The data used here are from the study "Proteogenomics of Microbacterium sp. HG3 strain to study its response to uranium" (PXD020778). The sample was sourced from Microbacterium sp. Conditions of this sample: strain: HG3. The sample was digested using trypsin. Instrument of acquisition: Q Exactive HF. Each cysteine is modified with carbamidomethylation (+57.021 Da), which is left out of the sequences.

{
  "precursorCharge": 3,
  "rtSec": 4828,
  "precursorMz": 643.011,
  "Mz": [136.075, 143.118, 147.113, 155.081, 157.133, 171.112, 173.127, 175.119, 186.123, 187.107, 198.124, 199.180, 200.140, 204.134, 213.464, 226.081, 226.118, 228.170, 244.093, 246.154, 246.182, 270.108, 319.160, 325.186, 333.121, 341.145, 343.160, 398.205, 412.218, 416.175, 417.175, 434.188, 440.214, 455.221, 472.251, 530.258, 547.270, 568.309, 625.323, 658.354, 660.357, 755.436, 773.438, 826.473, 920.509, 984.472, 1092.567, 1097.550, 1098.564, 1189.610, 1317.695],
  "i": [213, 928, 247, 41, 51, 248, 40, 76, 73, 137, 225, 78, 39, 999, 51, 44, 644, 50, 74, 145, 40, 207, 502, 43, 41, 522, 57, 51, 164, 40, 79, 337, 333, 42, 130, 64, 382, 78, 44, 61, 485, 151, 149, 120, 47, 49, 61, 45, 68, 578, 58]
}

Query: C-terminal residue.
The residue is lysine (K).

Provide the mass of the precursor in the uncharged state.
Mass (neutral) 1926.011 Da, computed as (m/z − 1.00728) × 3.

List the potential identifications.
GLPQDVKPGDFLLIDDGK
How sure: 0.99

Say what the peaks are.
y1 = 147.113, y2 = 204.134, y3 = 319.160, y4 = 434.188, y5 = 547.270, y6 = 660.357, y7 = 773.438, y8 = 920.509, y10 = 1092.567, y11 = 1189.610, y12 = 1317.695, b2 = 171.112, y2-H2O = 186.123, y2-NH3 = 187.107, y4-H2O = 416.175, y7-H2O = 755.436, b12-H2O 2+ = 625.323, a2 = 143.118, internal PG = 155.081, internal PQ-CO = 198.124, internal PQ = 226.118, internal VK = 228.170, internal QD = 244.093, internal PGD = 270.108, internal PQD = 341.145, internal QDV = 343.160, internal KPGD = 398.205, internal PGDF = 417.175, internal PQDV = 440.214, internal PGDFL = 530.258, internal PQDVK = 568.309

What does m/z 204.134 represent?
m/z 204.134 is assigned as y2, that is, the last 2 residues (GK), charge 1+.